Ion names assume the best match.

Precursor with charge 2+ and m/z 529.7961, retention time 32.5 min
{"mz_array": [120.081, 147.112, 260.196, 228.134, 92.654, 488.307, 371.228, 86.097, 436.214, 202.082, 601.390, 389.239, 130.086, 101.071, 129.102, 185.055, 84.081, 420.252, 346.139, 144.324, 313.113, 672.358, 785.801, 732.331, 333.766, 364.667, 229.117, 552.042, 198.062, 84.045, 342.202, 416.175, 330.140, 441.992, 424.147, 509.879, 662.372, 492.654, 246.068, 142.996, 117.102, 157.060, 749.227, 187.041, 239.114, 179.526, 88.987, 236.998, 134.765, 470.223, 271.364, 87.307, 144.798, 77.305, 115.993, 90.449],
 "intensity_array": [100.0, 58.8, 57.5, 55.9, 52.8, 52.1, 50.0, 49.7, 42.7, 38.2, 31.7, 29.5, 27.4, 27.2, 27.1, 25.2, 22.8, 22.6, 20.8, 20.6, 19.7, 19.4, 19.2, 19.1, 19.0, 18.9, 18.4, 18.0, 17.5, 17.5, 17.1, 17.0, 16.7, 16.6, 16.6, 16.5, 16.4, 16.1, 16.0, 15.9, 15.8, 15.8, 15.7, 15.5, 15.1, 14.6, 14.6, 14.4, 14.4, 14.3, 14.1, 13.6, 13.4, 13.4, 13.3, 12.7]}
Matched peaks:
ion	m/z
y1 +K	147.112
y2 +I	260.196
y3 +E	389.239
y4 +V	488.307
y5 +I	601.390
b2 +SN	202.082
b3 +Q	330.140
y1-H2O	129.102
y1-NH3	130.086
y3-H2O	371.228
y7-H2O(2+)	420.252
b2-NH3	185.055
b3-NH3	313.113
internal-IVE	342.202
imm(E-H2O)	84.045
imm(K-NH3)	84.081
imm(L/I)	86.097
imm(Q)	101.071
Interpretation: SNQQIVEIK (99%)
PTMs: none
Formula: C45H79N13O16
Mass error: +0.8 ppm
Share of listed intensity explained: 42%
Bonds covered: 7 of 8
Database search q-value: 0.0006
Source protein: Annexin (LOC115592787, A0A671XRZ8)
Residues: 145-153
Species: Sparus aurata

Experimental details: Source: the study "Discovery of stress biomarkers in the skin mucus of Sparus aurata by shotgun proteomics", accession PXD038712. Sample from Sparus aurata. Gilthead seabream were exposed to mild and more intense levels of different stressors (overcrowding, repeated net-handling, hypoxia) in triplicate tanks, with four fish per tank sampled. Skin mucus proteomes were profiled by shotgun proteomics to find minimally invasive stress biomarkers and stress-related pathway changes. Conditions of this sample: material: skin mucus; treatment: hypoxia. The peptides result from digestion with trypsin. Instrument = Q Exactive.